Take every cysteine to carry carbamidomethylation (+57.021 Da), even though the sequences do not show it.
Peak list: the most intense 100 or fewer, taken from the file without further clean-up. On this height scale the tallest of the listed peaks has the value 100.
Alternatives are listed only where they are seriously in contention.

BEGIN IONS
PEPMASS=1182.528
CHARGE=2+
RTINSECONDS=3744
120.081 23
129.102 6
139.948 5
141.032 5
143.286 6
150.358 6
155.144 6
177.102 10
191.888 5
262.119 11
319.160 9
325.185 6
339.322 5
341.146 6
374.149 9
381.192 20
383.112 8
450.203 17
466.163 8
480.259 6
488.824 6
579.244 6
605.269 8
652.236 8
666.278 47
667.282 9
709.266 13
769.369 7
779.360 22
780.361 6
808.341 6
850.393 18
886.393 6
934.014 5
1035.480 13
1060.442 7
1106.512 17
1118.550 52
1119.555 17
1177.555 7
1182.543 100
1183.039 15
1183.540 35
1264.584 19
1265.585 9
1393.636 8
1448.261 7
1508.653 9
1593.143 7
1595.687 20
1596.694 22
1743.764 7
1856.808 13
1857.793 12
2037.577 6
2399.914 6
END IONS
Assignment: GFGFVNFSDESAANAAISEMDGK (prob. 0.99)
Modified residues: none | Chemical formula: C102H150N26O37S | Theoretical neutral mass: 2363.0376 Da | Explained intensity: 45% | Observed mass: 2363.041 Da
Assigned peaks: 319.16 y3 | 450.20 y4 | 579.24 y5 | 666.28 y6 | 779.36 y7 | 850.39 y8 | 1035.48 y10 | 1106.51 y11 | 1177.56 y12 | 1264.58 y13 | 1393.64 y14 | 1508.65 y15 | 1595.69 y16 | 1856.81 y18 | 262.12 b3 | 769.37 b7 | 129.10 y1-H2O | 605.27 b6-NH3 | 177.10 a2 | 120.08 immonium F | 667.28 y6 isotope | 780.36 y7 isotope | 1265.59 y13 isotope | 1596.69 y16 isotope

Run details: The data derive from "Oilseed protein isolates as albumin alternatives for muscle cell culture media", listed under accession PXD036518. Conditions of this sample: organism: Brassica napus; material: rapeseed protein isolate; extract: alkaline extraction, acid precipitation, soluble at pH 7.2, ultrafiltration 3 kDa. Proteins were digested with trypsin. MS/MS on Orbitrap Exploris 480, fragmentation by HCD.